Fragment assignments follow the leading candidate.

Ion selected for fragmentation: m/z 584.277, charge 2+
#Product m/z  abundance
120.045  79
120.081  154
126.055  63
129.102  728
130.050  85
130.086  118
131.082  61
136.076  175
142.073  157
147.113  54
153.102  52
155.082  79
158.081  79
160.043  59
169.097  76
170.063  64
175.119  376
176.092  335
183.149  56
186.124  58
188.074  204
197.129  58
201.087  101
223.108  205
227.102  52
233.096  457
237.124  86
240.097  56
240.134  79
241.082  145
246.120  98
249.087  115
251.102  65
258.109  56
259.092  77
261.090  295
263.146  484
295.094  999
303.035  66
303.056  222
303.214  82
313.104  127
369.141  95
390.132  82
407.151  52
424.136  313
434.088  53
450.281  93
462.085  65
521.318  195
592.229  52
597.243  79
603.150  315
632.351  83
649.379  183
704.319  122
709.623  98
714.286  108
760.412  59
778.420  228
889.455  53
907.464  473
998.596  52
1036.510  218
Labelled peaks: 175.119 = y1 +R, 303.214 = y2 +K, 450.281 = y3 +F, 521.318 = y4 +A, 649.379 = y5 +Q, 778.420 = y6 +E, 907.464 = y7 +E, 1036.510 = y8 +E, 261.090 = b2 +ME, 390.132 = b3 +E, 632.351 = y5-NH3, 760.412 = y6-H2O, 889.455 = y7-H2O, 233.096 = a2, 120.081 = imm(F)
Call: MEEEQAFKR, 99%
Mods: none
Chemical formula: C49H78N14O17S
Theoretical neutral mass: 1166.5390 Da
Backbone bonds with an ion: 8 of 8
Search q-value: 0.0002
Protein match: Heterogeneous nuclear ribonucleoprotein K (HNRNPK, P61978)
Species: Homo sapiens
Measured neutral mass: 1166.539 Da
Residues whose order the peaks leave open: none

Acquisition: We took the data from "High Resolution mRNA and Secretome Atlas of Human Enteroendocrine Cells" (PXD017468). Species of origin: Homo sapiens. Recorded for this sample: material: organoid conditioned medium; treatment: forskolin; dose: 10 µM; time: 24 h secretion after 5 days differentiation; extract: 10 kDa filtrate, endogenous peptides. Enzymatic digestion was performed using trypsin. Spectra were acquired by HCD fragmentation; the instrument was Q Exactive HF.